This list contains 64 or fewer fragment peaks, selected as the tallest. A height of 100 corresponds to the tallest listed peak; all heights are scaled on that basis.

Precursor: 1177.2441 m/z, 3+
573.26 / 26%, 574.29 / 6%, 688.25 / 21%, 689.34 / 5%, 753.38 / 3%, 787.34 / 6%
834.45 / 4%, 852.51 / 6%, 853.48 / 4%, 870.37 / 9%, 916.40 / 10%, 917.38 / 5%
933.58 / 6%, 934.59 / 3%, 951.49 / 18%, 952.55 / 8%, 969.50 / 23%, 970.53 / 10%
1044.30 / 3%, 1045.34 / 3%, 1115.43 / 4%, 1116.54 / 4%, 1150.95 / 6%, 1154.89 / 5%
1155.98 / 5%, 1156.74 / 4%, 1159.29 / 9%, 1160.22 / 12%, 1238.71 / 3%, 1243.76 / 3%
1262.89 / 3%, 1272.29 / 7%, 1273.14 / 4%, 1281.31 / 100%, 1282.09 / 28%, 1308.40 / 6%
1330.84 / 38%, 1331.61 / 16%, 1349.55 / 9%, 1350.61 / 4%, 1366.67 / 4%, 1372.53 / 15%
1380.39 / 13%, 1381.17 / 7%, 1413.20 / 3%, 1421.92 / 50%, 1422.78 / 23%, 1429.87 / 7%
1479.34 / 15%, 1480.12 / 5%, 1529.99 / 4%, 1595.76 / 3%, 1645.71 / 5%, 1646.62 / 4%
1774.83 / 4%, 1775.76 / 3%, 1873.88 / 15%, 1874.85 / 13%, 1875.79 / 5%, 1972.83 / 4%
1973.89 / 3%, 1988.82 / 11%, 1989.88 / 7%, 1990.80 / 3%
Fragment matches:
ion	m/z
y5	573.26
y5 M+1	574.29
y6	688.25
y6 M+1	689.34
b7-H2O	753.38
y7	787.34
b8-H2O	852.51
b8	870.37
y8	916.40
y8 M+1	917.38
b9-H2O	951.49
b9	969.50
b9 M+1	970.53
y9	1044.30
y10	1115.43
b24 2+	1243.76
y24 2+	1281.31
y25 2+	1330.84
y12	1349.55
y12 M+1	1350.61
b13	1366.67
b26 2+	1372.53
y26 2+	1380.39
b27 2+	1421.92
y27 2+	1429.87
b28 2+	1479.34
y29 2+	1529.99
y15-NH3	1645.71
y15-NH3 M+1	1646.62
Proposed sequence: QETISLVVVPSNVDIATTEALSM(+15.99)AQEVDPEGDR
Match confidence: fairly high
Precursor error: -1.0 ppm | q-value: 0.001 | Source protein: Interferon-induced GTP-binding protein Mx1 (MX1, P20591) | Location: 209-241 | Species: Homo sapiens | Measured neutral mass: 3528.710 Da

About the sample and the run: The sample under study is from Homo sapiens. Sample conditions: strain: 293T; material: cell lysate; extract: streptavidin affinity purification. The protease here was trypsin. Instrument of acquisition: LTQ Orbitrap Velos. Fragment masses are of low resolution, good to about 0.5 m/z.